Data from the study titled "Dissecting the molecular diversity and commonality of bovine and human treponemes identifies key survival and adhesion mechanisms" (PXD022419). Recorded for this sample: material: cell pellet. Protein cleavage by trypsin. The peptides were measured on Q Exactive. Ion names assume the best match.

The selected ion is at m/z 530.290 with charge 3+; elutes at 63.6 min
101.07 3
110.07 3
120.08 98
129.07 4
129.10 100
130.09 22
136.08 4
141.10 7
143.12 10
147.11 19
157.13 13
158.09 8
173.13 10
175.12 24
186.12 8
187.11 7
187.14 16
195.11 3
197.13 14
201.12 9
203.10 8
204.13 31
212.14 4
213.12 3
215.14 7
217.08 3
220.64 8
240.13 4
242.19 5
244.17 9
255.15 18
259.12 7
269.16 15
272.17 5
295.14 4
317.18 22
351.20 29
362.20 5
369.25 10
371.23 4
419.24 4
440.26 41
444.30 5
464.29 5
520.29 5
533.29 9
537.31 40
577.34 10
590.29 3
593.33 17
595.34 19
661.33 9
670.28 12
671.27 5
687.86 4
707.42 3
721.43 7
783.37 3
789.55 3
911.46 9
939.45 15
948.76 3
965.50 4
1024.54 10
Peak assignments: 175.12 y(1), 272.17 y(2), 440.26 y(4), 220.64 y(4)++, 537.31 y(5), 269.16 y(5)++, 707.42 y(7), 687.86 y(13)++, 215.14 b(2), 670.28 b(6), 783.37 b(7), 939.45 b(9), 158.09 y(1)-NH3, 255.15 y(2)-NH3, 520.29 y(5)-NH3, 593.33 y(11)-H2O++, 197.13 b(2)-H2O, 187.14 a(2), 244.17 a(3), 911.46 a(9), 195.11 int PP, 120.08 F immonium
Possible sequences: {"TLGNFDLVGIPPAPR with a sodium ion in place of a proton (+21.982 Da); the site is not settled": "90%"}
Precursor neutral mass: 1587.848 Da